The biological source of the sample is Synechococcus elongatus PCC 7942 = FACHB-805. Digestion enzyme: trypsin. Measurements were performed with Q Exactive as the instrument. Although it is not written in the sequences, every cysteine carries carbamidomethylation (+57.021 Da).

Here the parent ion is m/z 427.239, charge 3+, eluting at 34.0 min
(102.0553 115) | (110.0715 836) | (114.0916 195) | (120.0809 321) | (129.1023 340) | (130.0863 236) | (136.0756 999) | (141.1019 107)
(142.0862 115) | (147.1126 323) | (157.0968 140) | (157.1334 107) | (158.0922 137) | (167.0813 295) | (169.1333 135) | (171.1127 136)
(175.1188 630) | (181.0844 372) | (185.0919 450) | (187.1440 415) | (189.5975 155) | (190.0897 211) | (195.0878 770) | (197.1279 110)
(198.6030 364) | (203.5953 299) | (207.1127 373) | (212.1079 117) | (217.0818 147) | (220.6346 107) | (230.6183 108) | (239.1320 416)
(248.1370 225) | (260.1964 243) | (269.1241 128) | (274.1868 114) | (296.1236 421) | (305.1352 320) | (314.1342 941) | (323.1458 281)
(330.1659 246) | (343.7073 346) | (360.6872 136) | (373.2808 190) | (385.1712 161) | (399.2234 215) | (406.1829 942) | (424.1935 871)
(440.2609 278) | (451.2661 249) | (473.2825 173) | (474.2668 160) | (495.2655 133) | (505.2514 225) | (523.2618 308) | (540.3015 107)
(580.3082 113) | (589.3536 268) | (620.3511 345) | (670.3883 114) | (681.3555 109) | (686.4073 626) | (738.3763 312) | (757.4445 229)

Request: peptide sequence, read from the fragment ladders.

Precursor at m/z 427.239 and 3+, hence neutral mass 1278.695 Da.

Take water plus a proton (19.018) as the start and read the y series from the C-terminus:
y1 147.1126: +128.0948 = K
y2 260.1964: +113.0838 = L/I
y3 373.2808: +113.0844 = L/I
y5 589.3536: +216.0728 = a gap that could be D + T, or E + S
y6 686.4073: +97.0537 = P
y7 757.4445: +71.0372 = A
Mass difference, last y ion to MH+: 522.26 = residues not identified by this step

Here is the b series, read from the N-terminus and starting from a proton (1.007):
b2 195.0878: +194.0805 = a gap that could be G + H
b3 323.1458: +128.0580 = Q
b4 424.1935: +101.0477 = T
b5 523.2618: +99.0683 = V

Putting the steps together: <gap 194.0805>QTVAP<gap 216.0728>LLK. This is not a full sequence. Leu and Ile weigh the same, so both are written L.

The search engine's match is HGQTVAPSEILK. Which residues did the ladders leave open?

HG accounts for the 194.0805 gap (calc. 194.080).
SE accounts for the 216.0728 gap (calc. 216.075).
Peptide mass: 1278.693 Da (calculated).

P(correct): 99%
Peak identities: imm(E) = 102.0553, imm(H) = 110.0715, y1-H2O = 129.1023, y1-NH3 = 130.0863, y1 = 147.1126, internal-PS-CO = 157.0968, internal-PS-H2O = 167.0813, internal-VA = 171.1127, internal-PS = 185.0919, y3^2 = 187.1440, b2 = 195.0878, b4-H2O^2 = 203.5953, internal-SE = 217.0818, y2 = 260.1964, internal-PSE-H2O = 296.1236, b3-H2O = 305.1352, internal-PSE = 314.1342, b3 = 323.1458, internal-SEI = 330.1659, y6^2 = 343.7073, y3 = 373.2808, internal-APSE = 385.1712, b4-H2O = 406.1829, b4 = 424.1935, a5 = 495.2655, b5-H2O = 505.2514, b5 = 523.2618, internal-PSEIL = 540.3015, y5 = 589.3536, y6 = 686.4073, y7 = 757.4445